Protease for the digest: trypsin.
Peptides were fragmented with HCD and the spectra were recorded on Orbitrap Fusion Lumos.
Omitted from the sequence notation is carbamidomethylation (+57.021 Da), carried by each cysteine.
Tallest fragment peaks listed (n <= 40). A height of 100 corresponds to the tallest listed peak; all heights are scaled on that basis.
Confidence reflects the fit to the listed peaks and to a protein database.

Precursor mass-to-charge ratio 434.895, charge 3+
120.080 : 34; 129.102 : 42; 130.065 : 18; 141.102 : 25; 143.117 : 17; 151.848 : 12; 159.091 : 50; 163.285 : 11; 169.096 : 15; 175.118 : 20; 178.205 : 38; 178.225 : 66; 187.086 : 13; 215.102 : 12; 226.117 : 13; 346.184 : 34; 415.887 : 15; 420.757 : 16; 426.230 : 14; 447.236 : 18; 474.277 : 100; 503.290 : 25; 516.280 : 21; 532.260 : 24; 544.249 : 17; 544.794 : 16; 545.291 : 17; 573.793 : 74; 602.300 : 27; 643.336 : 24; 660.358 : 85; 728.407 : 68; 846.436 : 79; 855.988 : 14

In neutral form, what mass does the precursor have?
1301.663 Da, the result of (m/z minus 1.00728) times 3.

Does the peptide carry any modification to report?
Yes. Modification entry: a diglycine remnant of ubiquitin on K3.

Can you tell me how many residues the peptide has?
The peptide is 9 residues long.

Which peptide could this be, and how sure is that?
VDK[GG]WWGNRK 99%

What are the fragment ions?
474.277 -> y4, 660.358 -> y5, 846.436 -> y6, 159.091 -> W immonium, 129.102 -> y1-H2O, 602.300 -> y8 2+, 643.336 -> y5-NH3, 545.291 -> y7 2+ 13C, 544.249 -> internal-DK[GG]W, 544.794 -> y7 2+, 215.102 -> b2

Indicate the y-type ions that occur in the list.
y4, y5, y6, y7 and y8.

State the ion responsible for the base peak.
Ion: y4. m/z: 474.277. Corresponds to the last 4 residues (GNRK), charge 1+.